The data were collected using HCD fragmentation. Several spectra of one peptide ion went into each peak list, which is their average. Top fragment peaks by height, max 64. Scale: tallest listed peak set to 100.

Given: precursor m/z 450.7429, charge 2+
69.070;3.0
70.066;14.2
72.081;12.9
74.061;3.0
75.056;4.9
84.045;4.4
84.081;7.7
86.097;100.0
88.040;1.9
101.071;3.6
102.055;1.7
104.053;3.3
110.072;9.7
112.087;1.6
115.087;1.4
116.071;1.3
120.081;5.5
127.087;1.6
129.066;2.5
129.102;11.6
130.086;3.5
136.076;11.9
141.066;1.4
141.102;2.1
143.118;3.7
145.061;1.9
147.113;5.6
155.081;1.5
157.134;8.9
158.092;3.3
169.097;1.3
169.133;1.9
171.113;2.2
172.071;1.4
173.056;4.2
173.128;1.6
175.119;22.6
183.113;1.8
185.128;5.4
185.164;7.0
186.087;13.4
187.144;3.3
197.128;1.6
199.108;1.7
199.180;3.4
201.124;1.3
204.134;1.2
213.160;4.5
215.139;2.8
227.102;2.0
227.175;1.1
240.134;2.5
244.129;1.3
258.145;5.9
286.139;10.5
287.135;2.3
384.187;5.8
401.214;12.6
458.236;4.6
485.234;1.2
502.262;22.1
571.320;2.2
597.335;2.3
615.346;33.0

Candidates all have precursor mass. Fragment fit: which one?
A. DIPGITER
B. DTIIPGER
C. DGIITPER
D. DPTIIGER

C
Number of matched b and y ions: 2 for A, 4 for B, 6 for C and 2 for D.

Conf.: secure, 99%
Annotation: imm(P) at 70.066, imm(T) at 74.061, imm(E-H2O) at 84.045, imm(L/I) at 86.097, a1+ at 88.040, imm(E) at 102.055, imm(R-NH3) at 112.087, int GI-CO at 143.118, a2+ at 145.061, y1-NH3+ at 158.092, int GI at 171.113, b2+ at 173.056, y1+ at 175.119, int IT-CO at 187.144, int IT-H2O at 197.128, int TP at 199.108, int II-CO at 199.180, int IT at 215.139, int PE at 227.102, int II at 227.175, a3+ at 258.145, b3+ at 286.139, y2-NH3+ at 287.135, y3-NH3+ at 384.187, y3+ at 401.214, y4-NH3+ at 485.234, y4+ at 502.262, y5+ at 615.346